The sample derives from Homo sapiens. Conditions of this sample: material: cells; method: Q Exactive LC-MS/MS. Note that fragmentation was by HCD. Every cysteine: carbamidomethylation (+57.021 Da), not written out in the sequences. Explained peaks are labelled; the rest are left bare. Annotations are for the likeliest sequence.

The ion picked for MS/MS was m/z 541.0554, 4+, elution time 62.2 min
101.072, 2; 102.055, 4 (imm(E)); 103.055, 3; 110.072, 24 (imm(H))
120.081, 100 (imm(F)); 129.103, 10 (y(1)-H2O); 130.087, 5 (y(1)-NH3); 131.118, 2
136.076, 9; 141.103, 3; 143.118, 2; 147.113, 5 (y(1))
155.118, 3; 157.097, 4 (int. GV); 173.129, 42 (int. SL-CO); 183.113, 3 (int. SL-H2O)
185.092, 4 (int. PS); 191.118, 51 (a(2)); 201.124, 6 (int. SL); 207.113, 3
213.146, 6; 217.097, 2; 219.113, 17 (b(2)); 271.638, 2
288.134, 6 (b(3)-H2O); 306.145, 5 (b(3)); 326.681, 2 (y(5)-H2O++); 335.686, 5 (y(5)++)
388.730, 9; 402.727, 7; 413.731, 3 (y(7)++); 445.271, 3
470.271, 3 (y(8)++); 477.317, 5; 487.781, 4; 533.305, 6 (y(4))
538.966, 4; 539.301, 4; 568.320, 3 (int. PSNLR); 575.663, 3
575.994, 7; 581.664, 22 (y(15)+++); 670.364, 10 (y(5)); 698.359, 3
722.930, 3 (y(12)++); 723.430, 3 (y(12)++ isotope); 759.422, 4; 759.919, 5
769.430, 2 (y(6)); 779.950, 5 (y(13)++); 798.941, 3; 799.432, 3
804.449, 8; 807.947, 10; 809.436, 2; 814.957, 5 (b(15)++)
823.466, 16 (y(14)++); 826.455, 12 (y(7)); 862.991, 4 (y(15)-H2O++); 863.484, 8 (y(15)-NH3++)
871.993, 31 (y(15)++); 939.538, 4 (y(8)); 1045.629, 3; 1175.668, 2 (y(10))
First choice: AFSLPSNLRVHLGVHTREK
Est. probability: 99%
Modifications: none
Calculated monoisotopic mass: 2160.1916 Da
Precursor error: +0.4 ppm
Explained intensity: 78%
Protein match: Zinc finger protein 227 (ZNF227, Q86WZ6)
Order not shown by the fragments: A1-F2, L8-R9, V10-H11, T16-E18